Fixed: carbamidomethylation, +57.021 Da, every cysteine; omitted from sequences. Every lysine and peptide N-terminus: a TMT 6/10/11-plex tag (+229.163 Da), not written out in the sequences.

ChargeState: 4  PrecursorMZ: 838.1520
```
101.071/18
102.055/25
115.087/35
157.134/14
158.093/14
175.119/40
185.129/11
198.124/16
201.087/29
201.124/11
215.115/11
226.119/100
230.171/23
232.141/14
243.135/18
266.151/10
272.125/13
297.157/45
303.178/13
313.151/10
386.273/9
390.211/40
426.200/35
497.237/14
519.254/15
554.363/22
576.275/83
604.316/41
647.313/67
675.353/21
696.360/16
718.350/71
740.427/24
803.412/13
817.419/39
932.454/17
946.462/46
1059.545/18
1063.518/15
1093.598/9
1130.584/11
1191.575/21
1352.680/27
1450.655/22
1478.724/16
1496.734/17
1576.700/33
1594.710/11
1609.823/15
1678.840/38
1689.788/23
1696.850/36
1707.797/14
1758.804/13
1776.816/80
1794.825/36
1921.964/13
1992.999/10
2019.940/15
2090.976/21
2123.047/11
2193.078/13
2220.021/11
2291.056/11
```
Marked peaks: y1 +R = 175.119; y2 +G = 232.141; y3 +A = 303.178; y4 +S = 390.211; y5 +E = 519.254; y6 +G = 576.275; y7 +A = 647.313; y8 +A = 718.350; y9 +V = 817.419; y10 +E = 946.462; y11 +I = 1059.545; y12 +A = 1130.584; b1 +R = 386.273; b7 = 1063.518; b8 +Q = 1191.575; b11 +SGD = 1450.655; b13 +GS = 1594.710; b14 +L = 1707.797; b15 +S = 1794.825; b17 +PQ = 2019.940; b18 +A = 2090.976; b19 +E = 2220.021; b20 +A = 2291.056; y1-NH3 = 158.093; y2-NH3 = 215.115; b3-H3PO4 = 554.363; b5-H3PO4 = 740.427; b8-H3PO4 = 1093.598; b11-H3PO4 = 1352.680; b13-H3PO4 = 1496.734; b13-H2O = 1576.700; b14-H3PO4 = 1609.823; b14-H2O = 1689.788; b15-H3PO4 = 1696.850; b15-H2O = 1776.816; b17-H3PO4 = 1921.964; b18-H3PO4 = 1992.999; b20-H3PO4 = 2193.078; AI-CO internal = 157.134; AI internal = 185.129; PQ-CO internal = 198.124; AE internal = 201.087; SL internal = 201.124; PQ internal = 226.119; IE internal = 243.135; AEA internal = 272.125; PQA internal = 297.157; SPQ internal = 313.151; PQAE internal = 426.200; PQAEA internal = 497.237; immonium Q = 101.071; immonium E = 102.055; intact tag = 230.171
Call: RVS(+79.97)GEPQQSGDGSLSPQAEAIEVAAGESAGR (0.98)
Formula: C131[13C]4H223N41[15N]O55P | Monoisotopic mass: 3348.5786 Da | Matched intensity: 86% | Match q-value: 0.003 | Organism: Homo sapiens | Measured neutral mass: 3348.579 Da | Residues the ladder does not order: V2-Q7, S9-D11, G12-S13, P16-Q17

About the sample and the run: The sample comes from Homo sapiens. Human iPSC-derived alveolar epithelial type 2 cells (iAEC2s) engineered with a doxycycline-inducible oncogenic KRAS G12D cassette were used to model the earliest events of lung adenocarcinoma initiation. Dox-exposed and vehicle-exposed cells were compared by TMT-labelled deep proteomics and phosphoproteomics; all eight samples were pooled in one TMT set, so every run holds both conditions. Sample details: strain: iPSC line with NKX2-1 GFP and SFTPC tdTomato reporters; material: iPSC-derived alveolar epithelial type 2 cells; genotype: doxycycline-inducible KRAS G12D in AAVS1; extract: phosphopeptide enrichment; tmt mix: doxycycline vs vehicle. Digested with trypsin. Acquired on Q Exactive HF-X. Charge deconvolution was applied to those fragments whose charge was readable.